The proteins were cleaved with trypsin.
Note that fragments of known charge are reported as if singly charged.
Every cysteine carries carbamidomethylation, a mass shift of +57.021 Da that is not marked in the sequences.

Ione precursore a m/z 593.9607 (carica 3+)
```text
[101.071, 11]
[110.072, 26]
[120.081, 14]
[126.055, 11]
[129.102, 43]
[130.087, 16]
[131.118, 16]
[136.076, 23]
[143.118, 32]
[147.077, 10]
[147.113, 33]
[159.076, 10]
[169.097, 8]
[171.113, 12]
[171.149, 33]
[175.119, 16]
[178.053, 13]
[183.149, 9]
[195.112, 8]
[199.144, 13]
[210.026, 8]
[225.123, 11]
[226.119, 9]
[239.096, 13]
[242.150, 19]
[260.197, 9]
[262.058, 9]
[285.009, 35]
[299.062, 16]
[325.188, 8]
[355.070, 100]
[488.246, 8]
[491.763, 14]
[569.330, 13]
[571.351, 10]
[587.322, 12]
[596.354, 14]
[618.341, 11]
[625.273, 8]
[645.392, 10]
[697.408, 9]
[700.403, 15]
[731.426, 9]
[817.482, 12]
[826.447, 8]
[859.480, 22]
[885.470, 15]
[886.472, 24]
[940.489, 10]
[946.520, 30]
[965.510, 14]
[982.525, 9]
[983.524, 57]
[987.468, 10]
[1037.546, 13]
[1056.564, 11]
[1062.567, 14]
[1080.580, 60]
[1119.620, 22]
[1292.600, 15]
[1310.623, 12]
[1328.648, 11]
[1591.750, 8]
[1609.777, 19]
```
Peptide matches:
1. GISGHSMGGHGALVCALR (0.90)
Modifications: only the fixed ones
Monoisotopic mass: 1778.8668 Da
Precursor error: -3.7 ppm
Matched intensity: 15%
Cleavages seen: 6 of 17
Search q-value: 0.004
Residues whose order the peaks leave open: G1-I2, S3-H5, S6-H10, G11-A12, V14-L17
Peaks accounted for:
y1 +R	175.119
y5	618.341
y6 +L	731.426
y8 +GA	859.480
y13	1328.648
y16 +SGH	1609.777
b2 +GI	171.113
y16-18	1591.750
a2	143.118
H immonium	110.072